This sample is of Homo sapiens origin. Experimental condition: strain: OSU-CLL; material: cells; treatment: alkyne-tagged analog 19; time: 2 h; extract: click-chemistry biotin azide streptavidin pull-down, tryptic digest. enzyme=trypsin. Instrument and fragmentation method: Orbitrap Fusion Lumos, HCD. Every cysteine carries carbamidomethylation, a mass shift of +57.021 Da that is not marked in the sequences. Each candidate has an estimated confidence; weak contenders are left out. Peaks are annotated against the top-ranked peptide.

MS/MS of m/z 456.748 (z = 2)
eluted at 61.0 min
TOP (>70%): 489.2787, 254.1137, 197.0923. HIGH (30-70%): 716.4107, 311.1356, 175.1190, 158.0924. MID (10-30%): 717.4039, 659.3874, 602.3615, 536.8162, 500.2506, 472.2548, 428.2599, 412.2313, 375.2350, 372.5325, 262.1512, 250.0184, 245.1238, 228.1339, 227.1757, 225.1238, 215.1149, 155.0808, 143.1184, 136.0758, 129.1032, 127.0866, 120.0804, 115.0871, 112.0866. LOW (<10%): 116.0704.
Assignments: y_1 at 175.12, y_2 at 262.15, y_3 at 375.24, y_4 at 489.28, y_5 at 602.36, y_6 at 659.39, y_7 at 716.41, b_2 at 197.09, b_3 at 254.11, b_4 at 311.14, y_1-NH3 at 158.09, y_2-NH3 at 245.12, y_4-NH3 at 472.25, internal-LN at 228.13, R-NH3 immonium at 112.09
Peptide candidates:
- VN[Ammonia-loss]GGLNLSR, 75%
- something unlisted, 25%